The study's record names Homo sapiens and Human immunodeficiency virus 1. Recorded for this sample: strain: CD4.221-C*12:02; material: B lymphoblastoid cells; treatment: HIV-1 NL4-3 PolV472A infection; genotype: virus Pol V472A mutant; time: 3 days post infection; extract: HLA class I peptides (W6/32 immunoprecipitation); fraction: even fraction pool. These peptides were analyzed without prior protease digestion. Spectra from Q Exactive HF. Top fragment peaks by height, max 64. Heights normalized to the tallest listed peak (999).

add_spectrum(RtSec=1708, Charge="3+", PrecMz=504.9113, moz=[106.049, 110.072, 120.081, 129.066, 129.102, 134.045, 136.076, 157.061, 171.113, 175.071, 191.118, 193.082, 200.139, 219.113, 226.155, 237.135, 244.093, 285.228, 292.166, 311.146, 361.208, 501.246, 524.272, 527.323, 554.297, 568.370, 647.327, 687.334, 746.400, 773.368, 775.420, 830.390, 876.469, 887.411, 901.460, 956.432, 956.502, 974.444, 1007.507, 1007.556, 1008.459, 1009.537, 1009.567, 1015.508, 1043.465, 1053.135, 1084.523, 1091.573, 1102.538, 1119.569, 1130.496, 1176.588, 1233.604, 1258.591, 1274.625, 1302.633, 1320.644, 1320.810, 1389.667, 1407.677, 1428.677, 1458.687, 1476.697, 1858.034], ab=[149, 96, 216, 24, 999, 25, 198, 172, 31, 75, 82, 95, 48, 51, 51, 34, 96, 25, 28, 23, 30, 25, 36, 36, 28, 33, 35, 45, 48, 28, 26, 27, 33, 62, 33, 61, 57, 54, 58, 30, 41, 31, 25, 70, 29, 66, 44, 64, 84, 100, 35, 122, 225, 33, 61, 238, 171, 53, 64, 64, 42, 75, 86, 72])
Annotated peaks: 106.05 = y1 +S, 193.08 = y2 +S, 219.11 = b2 +FA, 956.50 = b9, 1119.57 = b10 +Y, 1176.59 = b11 +G, 1233.60 = b12 +G, 1320.64 = b13 +S, 1407.68 = b14 +S, 175.07 = y2-H2O, 1102.54 = b10-NH3, 1302.63 = b13-H2O, 1389.67 = b14-H2O, 191.12 = a2, 1091.57 = a10, 120.08 = Imm-F, 136.08 = Imm-Y
Rank 1: FAKPRNQGGYGGSSS, very high
Mods: none
Formula: C64H97N21O22
Monoisotopic mass: 1511.7117 Da
Bond coverage: 7 of 14
Observed mass: 1511.712 Da
Order not shown by the fragments: F1-A2, K3-G9